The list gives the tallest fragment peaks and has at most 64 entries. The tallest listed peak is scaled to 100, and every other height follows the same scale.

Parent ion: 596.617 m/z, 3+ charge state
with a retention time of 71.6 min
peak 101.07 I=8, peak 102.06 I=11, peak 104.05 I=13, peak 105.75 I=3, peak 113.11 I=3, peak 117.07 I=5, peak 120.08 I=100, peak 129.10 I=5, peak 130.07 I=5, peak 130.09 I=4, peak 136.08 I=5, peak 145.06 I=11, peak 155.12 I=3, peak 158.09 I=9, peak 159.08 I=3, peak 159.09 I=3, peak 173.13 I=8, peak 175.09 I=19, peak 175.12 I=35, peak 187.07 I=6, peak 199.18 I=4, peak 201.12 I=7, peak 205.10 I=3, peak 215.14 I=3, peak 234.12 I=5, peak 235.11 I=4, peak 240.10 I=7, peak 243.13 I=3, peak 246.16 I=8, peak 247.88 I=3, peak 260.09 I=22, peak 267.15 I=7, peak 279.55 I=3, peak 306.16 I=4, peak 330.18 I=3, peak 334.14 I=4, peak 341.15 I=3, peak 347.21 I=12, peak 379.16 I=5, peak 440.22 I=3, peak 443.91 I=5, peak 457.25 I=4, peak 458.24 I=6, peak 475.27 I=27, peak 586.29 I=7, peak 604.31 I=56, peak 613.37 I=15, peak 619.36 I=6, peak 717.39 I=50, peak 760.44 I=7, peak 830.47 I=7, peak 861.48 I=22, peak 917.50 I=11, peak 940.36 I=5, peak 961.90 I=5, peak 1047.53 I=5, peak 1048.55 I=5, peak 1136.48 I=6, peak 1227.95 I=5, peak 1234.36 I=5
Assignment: SGDFFGEMSLLEQTAR
Confidence: 99%
Modified residues: none
Molecular formula: C77H118N20O27S
Bond coverage: 11 of 15
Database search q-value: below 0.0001
Fragment ions: y1 175.12; y2 246.16; y3 347.21; y4 475.27; y5 604.31; y6 717.39; y7 830.47; y8 917.50; y9 1048.55; b2 145.06; b3 260.09; y1-NH3 158.09; y3-NH3 330.18; y4-H2O 457.25; y4-NH3 458.24; y5-H2O 586.29; b9-H2O 940.36; a2 117.07; int. GE-CO 159.08; int. SL-CO 173.13; int. GE 187.07; int. SL 201.12; int. FG 205.10; int. LE-CO 215.14; int. LE 243.13; int. FGE 334.14; immonium Q 101.07; immonium E 102.06; immonium M 104.05; immonium F 120.08

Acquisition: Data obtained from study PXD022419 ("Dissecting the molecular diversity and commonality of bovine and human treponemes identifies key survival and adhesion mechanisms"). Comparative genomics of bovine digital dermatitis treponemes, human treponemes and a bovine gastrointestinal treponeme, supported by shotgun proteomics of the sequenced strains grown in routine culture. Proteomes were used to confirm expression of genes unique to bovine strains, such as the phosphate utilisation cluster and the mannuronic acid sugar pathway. The sample: material: cell pellet. Enzymatic digestion was performed using trypsin. Acquired on Q Exactive.